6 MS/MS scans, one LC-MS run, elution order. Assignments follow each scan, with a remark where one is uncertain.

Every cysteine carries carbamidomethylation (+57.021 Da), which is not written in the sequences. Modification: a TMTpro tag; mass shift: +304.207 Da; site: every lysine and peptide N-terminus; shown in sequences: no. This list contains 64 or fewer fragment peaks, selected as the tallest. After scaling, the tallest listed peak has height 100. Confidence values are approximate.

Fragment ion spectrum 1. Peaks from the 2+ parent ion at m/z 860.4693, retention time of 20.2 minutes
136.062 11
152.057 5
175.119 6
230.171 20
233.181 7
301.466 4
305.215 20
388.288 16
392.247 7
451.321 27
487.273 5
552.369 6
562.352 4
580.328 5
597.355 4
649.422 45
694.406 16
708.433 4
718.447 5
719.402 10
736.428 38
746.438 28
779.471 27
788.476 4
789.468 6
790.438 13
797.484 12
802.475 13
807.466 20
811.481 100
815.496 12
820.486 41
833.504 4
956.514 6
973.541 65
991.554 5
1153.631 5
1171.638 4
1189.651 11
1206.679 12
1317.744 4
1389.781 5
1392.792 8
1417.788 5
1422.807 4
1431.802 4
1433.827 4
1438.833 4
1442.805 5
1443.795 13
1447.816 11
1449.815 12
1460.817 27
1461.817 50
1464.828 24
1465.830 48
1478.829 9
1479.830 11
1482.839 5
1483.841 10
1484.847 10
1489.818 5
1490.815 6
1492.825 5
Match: SSTRAPS[Phospho]PTK
Assignment confidence: 99%
Modifications: phosphorylation on S7 | Intensity explained: 44% | Protein's organism: Mus musculus | Observed mass: 1718.924 Da
Explained peaks:
whole tag: 305.215
b1+: 392.247
y1+: 451.321
b7-H3PO4++: 487.273
y2+: 552.369
b3+: 580.328
y3+: 649.422
a4+: 708.433
y4-H3PO4+: 718.447
b4-NH3+: 719.402
b4+: 736.428
a5+: 779.471
b5-NH3+: 790.438
b5+: 807.466
parent-H3PO4++: 811.481
y5-H3PO4+: 815.496
b7-H3PO4+: 973.541
b9-H3PO4+: 1171.638

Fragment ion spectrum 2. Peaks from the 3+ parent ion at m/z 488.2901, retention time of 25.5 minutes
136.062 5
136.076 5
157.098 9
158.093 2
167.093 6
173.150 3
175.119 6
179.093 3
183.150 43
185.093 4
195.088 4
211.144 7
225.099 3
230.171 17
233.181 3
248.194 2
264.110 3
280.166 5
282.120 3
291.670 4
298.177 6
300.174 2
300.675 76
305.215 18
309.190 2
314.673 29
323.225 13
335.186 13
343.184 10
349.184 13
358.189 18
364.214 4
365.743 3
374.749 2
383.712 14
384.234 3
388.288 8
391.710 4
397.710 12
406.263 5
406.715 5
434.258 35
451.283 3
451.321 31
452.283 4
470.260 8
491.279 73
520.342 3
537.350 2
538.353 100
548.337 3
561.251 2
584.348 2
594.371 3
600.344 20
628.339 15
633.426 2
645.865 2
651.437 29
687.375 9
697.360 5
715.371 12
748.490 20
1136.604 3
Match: EGHSPLSK
Assignment confidence: 99%
Modifications: only the fixed ones | Intensity explained: 70% | Protein's organism: Mus musculus | Observed mass: 1461.848 Da
Explained peaks:
int. SP-CO: 157.098
int. GH-CO: 167.093
int. PL-CO: 183.150
int. SP: 185.093
int. GH: 195.088
int. PL: 211.144
int. HS: 225.099
int. GHS-H2O: 264.110
int. SPL-H2O: 280.166
int. GHS: 282.120
int. SPL: 298.177
whole tag: 305.215
b3++: 314.673
b4-H2O++: 349.184
b4++: 358.189
y4-H2O++: 365.743
y4++: 374.749
b5-H2O++: 397.710
a1+: 406.263
b5++: 406.715
b1+: 434.258
y1+: 451.321
b2+: 491.279
y2-H2O+: 520.342
y2+: 538.353
a3+: 600.344
b3+: 628.339
y3-H2O+: 633.426
y3+: 651.437
a4+: 687.375
b4-H2O+: 697.360
b4+: 715.371
y4+: 748.490

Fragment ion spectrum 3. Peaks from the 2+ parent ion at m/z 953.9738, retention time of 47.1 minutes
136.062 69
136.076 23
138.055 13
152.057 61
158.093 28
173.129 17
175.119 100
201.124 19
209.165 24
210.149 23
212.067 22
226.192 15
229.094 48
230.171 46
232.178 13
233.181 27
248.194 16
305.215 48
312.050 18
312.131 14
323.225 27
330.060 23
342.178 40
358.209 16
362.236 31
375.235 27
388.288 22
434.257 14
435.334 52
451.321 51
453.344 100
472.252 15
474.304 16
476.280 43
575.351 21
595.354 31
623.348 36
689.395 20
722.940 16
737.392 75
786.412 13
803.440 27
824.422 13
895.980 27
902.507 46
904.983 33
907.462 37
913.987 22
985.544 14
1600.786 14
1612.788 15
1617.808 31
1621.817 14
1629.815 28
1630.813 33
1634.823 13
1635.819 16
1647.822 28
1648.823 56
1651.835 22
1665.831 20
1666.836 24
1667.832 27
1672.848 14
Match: GNFNST[Phospho]VNNTVTVR
Assignment confidence: 98%
Modifications: phosphorylation on T6 | Intensity explained: 35% | Protein's organism: Mus musculus | Observed mass: 1905.933 Da
Explained peaks:
y1-NH3+: 158.093
y1+: 175.119
whole tag: 305.215
y3-NH3+: 358.209
b1+: 362.236
y3+: 375.235
y4+: 474.304
b2+: 476.280
y5+: 575.351
a3+: 595.354
b3+: 623.348
y6+: 689.395
b4+: 737.392
y7-NH3+: 786.412
y7+: 803.440
b5+: 824.422
y8+: 902.507
parent-H3PO4++: 904.983
b6-H3PO4+: 907.462
y9-H3PO4+: 985.544

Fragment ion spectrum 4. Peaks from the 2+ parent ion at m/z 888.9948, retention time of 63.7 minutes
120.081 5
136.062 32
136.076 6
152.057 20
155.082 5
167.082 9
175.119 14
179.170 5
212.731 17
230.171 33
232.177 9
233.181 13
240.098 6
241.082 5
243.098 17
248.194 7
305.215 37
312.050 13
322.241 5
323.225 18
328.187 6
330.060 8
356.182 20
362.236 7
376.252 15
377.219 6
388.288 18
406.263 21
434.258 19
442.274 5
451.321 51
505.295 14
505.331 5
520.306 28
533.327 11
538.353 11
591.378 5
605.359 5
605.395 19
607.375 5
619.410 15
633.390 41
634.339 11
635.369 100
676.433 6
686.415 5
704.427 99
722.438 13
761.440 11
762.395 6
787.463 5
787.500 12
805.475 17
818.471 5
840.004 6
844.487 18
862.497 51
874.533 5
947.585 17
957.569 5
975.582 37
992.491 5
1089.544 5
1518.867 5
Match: TNLATGLPS[Phospho]SK
Assignment confidence: 95%
Modifications: phosphorylation on S9 | Intensity explained: 46% | Protein's organism: Mus musculus | Observed mass: 1775.975 Da
Explained peaks:
whole tag: 305.215
b1+: 406.263
y1+: 451.321
b2+: 520.306
y2+: 538.353
a3+: 605.395
y3-H3PO4+: 607.375
b3+: 633.390
a4+: 676.433
b4-H2O+: 686.415
b4+: 704.427
b5-H2O+: 787.463
b5+: 805.475
parent-H3PO4++: 840.004
b6-H2O+: 844.487
b6+: 862.497
y6-H3PO4+: 874.533
a7+: 947.585
b7-H2O+: 957.569
b7+: 975.582

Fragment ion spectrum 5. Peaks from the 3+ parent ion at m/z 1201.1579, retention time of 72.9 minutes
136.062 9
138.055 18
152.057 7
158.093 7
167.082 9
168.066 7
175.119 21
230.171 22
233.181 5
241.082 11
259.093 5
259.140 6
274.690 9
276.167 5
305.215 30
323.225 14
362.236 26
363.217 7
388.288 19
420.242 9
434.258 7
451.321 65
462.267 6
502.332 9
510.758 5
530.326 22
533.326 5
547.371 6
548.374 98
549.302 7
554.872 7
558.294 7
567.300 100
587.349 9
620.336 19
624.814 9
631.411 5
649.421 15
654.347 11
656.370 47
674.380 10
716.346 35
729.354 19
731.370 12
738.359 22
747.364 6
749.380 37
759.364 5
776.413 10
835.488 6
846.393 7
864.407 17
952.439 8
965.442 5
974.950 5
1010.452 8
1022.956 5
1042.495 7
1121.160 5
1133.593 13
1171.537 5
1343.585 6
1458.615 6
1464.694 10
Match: GPAGS[Phospho]PCEEGDDVEEDGTS[Phospho]DLRDEASSVTR
Assignment confidence: 55%
Competing matches: GPAGS[Phospho]PCEEGDDVEEDGT[Phospho]SDLRDEASSVTR (40%)
Protein's organism: Mus musculus | Observed mass: 3600.452 Da
Explained peaks, taking the likeliest candidate:
y1-NH3+: 158.093
y1+: 175.119
int. EE-H2O: 241.082
int. EE: 259.093
y2-NH3+: 259.140
y2+: 276.167
whole tag: 305.215
b1+: 362.236
y4+: 462.267
a3+: 502.332
y9++: 510.758
b3+: 530.326
y5+: 549.302
y10-H2O++: 558.294
y10++: 567.300
b4+: 587.349
y6+: 620.336
y11++: 624.814
b5-H3PO4+: 656.370
y7-H2O+: 731.370
y14-H3PO4++: 738.359
y7+: 749.380
y8-H2O+: 846.393
y8+: 864.407
b8-H3PO4+: 1042.495
y10+: 1133.593
b9-H3PO4+: 1171.537
b11-H3PO4+: 1343.585
b12-H3PO4+: 1458.615

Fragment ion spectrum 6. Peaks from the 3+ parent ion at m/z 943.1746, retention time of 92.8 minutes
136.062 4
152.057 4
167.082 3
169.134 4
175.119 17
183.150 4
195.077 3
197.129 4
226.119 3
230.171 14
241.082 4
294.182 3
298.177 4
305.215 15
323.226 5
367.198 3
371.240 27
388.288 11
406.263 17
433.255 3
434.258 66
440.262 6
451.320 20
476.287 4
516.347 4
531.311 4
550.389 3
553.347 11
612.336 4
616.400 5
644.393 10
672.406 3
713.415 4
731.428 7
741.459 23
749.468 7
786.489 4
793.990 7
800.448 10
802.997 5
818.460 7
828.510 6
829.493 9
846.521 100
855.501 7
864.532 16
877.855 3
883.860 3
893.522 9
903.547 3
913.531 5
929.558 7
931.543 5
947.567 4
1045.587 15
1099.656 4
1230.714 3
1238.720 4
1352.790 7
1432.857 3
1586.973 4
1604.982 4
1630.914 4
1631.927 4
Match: EPLSSINPQKT[Phospho]PPVLS[Phospho]PVR
Assignment confidence: 95%
Modifications: phosphorylation on T11 and phosphorylation on S16 | Intensity explained: 63% | Protein's organism: Mus musculus | Observed mass: 2826.502 Da
Explained peaks:
int. PV-CO: 169.134
y1+: 175.119
int. PV: 197.129
int. PQ: 226.119
int. PPV: 294.182
int. PLS: 298.177
whole tag: 305.215
y3+: 371.240
a1+: 406.263
b1+: 434.258
y4-H3PO4+: 440.262
b2+: 531.311
y5-H3PO4+: 553.347
int. PLSSIN: 612.336
a3+: 616.400
b3+: 644.393
b4-H2O+: 713.415
b4+: 731.428
y7-H3PO4+: 749.468
b5-H2O+: 800.448
b5+: 818.460
y8-H3PO4+: 846.521
b11-H3PO4++: 893.522
a6+: 903.547
b6-H2O+: 913.531
b6+: 931.543
b7+: 1045.587

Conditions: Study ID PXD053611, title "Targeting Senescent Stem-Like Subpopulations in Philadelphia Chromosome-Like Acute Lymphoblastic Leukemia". Sample source (organism): Mus musculus. Digest: trypsin. Recorded with HCD fragmentation (instrument: Q Exactive HF).